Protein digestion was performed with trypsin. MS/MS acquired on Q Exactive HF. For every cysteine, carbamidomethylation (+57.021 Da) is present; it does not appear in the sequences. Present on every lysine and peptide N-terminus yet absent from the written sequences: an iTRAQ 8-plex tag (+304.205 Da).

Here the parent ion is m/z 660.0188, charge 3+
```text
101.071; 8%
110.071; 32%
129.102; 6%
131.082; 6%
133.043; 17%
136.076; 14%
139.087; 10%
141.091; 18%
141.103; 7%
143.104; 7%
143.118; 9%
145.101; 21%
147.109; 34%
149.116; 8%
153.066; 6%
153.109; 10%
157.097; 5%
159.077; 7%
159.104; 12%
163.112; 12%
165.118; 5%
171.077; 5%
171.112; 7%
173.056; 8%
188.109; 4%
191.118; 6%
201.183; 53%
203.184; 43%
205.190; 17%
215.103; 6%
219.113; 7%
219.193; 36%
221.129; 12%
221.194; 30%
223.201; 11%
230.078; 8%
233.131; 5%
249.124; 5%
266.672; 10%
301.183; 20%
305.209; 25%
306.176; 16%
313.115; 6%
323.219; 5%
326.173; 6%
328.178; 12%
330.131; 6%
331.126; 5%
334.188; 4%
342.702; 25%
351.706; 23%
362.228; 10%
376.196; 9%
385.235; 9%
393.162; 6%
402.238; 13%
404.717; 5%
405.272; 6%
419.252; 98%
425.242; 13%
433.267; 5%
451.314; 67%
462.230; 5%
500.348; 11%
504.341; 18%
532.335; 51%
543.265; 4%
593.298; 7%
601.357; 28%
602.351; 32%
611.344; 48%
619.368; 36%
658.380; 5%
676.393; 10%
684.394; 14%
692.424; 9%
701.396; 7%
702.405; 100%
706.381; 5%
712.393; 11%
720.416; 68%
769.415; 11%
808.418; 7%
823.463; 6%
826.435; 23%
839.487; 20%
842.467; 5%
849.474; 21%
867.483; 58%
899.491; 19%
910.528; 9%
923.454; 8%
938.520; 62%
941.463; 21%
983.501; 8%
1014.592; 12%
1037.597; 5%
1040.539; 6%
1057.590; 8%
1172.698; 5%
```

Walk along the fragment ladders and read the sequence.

A neutral mass of 1977.035 Da follows from the precursor at m/z 660.0188 with charge 3+.

For the y series, read from the C-terminus and start from water plus a proton (19.018):
y1 451.314: +432.296 = K(+304.21)
y2 611.344: +160.030 = C(+57.02)
y3 712.393: +101.049 = T
y4 769.415: +57.022 = G
y5 826.435: +57.020 = G
y6 941.463: +115.028 = D
Gap from the last y ion to MH+: 1036.58 = an unresolved gap

b series, read from the N-terminus, starting from a proton (1.007):
b1 419.252: +418.245 = N with the terminal +304.21
b2 532.335: +113.083 = L/I
b3 619.368: +87.033 = S
b4 720.416: +101.048 = T
b5 867.483: +147.067 = F
b6 938.520: +71.037 = A
b7 1037.597: +99.077 = V

Match: NLSTFAVDGGTCK, calculated mass 1977.045 Da. The mass differences alone cannot distinguish L from I.

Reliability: near certain
Fragment matches:
* 131.082 = int(GT-CO)
* 133.043 = imm. C(cam)
* 143.118 = int(AV-CO)
* 159.077 = int(GT)
* 171.112 = int(AV)
* 173.056 = int(DG)
* 191.118 = int(FA-CO)
* 215.103 = int(VD)
* 219.113 = int(FA)
* 221.129 = int(TF-CO)
* 230.078 = int(DGG)
* 249.124 = int(TF)
* 305.209 = tag ion
* 306.176 = y(2)²⁺
* 331.126 = int(DGGT)
* 404.717 = y(5)-H2O²⁺
* 419.252 = b(1)
* 451.314 = y(1)
* 462.230 = y(6)-H2O²⁺
* 504.341 = a(2)
* 532.335 = b(2)
* 601.357 = b(3)-H2O
* 611.344 = y(2)
* 619.368 = b(3)
* 692.424 = a(4)
* 702.405 = b(4)-H2O
* 712.393 = y(3)
* 720.416 = b(4)
* 769.415 = y(4)
* 808.418 = y(5)-H2O
* 826.435 = y(5)
* 839.487 = a(5)
* 849.474 = b(5)-H2O
* 867.483 = b(5)
* 910.528 = a(6)
* 923.454 = y(6)-H2O
* 938.520 = b(6)
* 941.463 = y(6)
* 1037.597 = b(7)